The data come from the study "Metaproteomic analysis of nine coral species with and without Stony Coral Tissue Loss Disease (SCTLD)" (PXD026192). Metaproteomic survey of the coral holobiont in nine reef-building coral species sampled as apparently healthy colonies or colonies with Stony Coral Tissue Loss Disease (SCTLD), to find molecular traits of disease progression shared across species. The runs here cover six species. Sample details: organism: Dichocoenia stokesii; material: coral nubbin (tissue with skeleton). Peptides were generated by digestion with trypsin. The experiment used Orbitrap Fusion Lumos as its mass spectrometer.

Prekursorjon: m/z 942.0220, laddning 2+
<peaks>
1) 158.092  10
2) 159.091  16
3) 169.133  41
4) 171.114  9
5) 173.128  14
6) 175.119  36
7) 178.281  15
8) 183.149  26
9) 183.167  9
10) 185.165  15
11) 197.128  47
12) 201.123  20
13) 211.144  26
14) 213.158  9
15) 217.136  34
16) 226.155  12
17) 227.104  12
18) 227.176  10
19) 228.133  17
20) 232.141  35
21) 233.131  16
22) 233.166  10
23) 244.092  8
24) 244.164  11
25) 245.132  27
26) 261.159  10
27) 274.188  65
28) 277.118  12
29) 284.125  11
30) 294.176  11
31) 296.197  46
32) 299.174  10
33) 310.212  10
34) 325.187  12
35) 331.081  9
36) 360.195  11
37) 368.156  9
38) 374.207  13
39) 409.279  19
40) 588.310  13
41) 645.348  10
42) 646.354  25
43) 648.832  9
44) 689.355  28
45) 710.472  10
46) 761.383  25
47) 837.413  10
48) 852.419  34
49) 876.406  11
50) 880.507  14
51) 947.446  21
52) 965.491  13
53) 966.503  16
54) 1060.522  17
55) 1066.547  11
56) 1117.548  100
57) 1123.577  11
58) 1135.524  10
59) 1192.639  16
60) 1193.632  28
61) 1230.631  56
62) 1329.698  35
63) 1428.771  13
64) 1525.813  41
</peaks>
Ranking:
#1 LMLPVVIGLADDSVAN[Deamidated]VR | confident, 99%
Modifications: deamidation on N16
Formula: C83H143N21O26S
Calculated monoisotopic mass: 1882.0234 Da
Backbone bonds with an ion: 13 of 17
Measured neutral mass: 1882.029 Da
Order not shown by the fragments: L1-M2, S13-N16
Peaks accounted for:
- 158.092: y1-NH3
- 175.119: y1
- 217.136: a2
- 245.132: b2
- 274.188: y2
- 296.197: internal PVV
- 310.212: internal LPV
- 409.279: internal LPVV
- 646.354: y6
- 761.383: y7
- 876.406: y8
- 947.446: y9
- 1060.522: y10
- 1117.548: y11
- 1230.631: y12
- 1329.698: y13
- 1428.771: y14
- 1525.813: y15